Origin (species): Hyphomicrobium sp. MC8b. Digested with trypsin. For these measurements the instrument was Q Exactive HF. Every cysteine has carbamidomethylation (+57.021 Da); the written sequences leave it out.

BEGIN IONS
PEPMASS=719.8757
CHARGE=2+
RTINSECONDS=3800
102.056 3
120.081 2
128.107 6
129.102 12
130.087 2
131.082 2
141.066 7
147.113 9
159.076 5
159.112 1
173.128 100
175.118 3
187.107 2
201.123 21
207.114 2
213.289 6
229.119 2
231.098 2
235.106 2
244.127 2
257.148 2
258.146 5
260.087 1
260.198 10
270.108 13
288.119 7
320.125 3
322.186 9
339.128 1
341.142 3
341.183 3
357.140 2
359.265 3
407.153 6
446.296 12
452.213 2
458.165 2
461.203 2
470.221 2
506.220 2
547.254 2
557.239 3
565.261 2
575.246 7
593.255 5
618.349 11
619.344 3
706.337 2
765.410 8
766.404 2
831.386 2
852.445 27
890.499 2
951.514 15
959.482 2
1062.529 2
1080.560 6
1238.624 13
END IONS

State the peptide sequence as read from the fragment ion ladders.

Precursor record: m/z 719.8757 | charge 2+ | neutral mass 1437.737 Da.

Here is the y series, read from the C-terminus and starting from water plus a proton (19.018):
y1 147.113: +128.095 = K
y2 260.198: +113.085 = L/I
y3 359.265: +99.067 = V
y4 446.296: +87.031 = S
y6 618.349: +172.053 = a gap that could be D + G
y7 765.410: +147.061 = F
y8 852.445: +87.035 = S
y9 951.514: +99.069 = V
y10 1080.560: +129.046 = E
y12 1238.624: +158.064 = a gap that could be A + S, or G + T
From the final y ion to the full peptide (MH+): 200.12 = a gap that could be L/I + S, or T + V

b series (read from the N-terminus; start 1.007, a proton):
b2 201.123: +200.116 = a gap that could be L/I + S, or T + V
b3 258.146: +57.023 = G

From b 258.146, y 1080.560 and the neutral mass: 101.05 = T

Partial sequence: {200.116}GTEVSF{172.053}SVLK. L = Leu or Ile.

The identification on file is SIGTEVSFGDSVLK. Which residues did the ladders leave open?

- SI: calculated 200.116, observed 200.116
- GD: calculated 172.048, observed 172.053
The whole peptide comes to 1437.735 Da, against 1437.737 measured.

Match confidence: firm
Annotation: a2 at 173.128; y8 at 852.445; b2 at 201.123; y9 at 951.514; internal-GTE-H2O at 270.108; y12 at 1238.624; y1-H2O at 129.102; y4 at 446.296; y6 at 618.349; y2 at 260.198; y1 at 147.113; y7 at 765.410; internal-GTE at 288.119; internal-GT-H2O at 141.066; y10 at 1080.560; internal-SFGD at 407.153; b3 at 258.146; internal-GT at 159.076; b4-H2O at 341.183; immonium E at 102.056; y3 at 359.265; internal-FGD at 320.125; y1-NH3 at 130.087; immonium F at 120.081; internal-SF-CO at 207.114; internal-SF at 235.106; internal-TE at 231.098; internal-VS at 187.107; b5-H2O at 470.221; internal-GT-CO at 131.082; internal-EV at 229.119; internal-GDS at 260.087; internal-VS-CO at 159.112